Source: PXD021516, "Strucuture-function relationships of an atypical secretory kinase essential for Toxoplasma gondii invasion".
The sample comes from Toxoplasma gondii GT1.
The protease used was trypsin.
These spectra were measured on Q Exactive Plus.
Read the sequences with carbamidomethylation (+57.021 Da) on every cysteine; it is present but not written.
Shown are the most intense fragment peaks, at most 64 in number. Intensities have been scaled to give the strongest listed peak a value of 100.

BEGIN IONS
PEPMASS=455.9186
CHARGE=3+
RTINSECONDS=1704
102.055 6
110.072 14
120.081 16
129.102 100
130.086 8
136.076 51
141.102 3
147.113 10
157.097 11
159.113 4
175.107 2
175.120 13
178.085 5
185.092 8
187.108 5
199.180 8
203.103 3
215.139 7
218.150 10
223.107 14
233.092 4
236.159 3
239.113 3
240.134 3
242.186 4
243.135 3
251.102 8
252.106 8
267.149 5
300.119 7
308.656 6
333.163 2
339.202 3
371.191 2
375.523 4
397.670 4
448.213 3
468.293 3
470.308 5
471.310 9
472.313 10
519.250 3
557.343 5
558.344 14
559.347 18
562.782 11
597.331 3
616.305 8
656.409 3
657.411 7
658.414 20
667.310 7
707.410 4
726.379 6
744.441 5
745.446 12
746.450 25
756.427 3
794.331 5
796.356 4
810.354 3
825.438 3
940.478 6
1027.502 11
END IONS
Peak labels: 147.113 y1, 218.150 y2, 468.293 y4, 597.331 y5, 726.379 y6, 825.438 y7, 940.478 y8, 1027.502 y9, 562.782 y10^2+, 375.523 y10^3+, 242.186 b2, 129.102 y1-H2O, 130.086 y1-NH3, 102.055 E immonium, 110.072 H immonium
Proposed peptide: IKPSDVEEHIAK - high, 99%
Chemical formula: C60H100N16O20
Theoretical neutral mass: 1364.7300 Da
Cleavages seen: 9 of 11
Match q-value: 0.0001
Organism: Toxoplasma gondii
Observed mass: 1364.734 Da
Order not fixed by the main ion series: I1-K2, H9-I10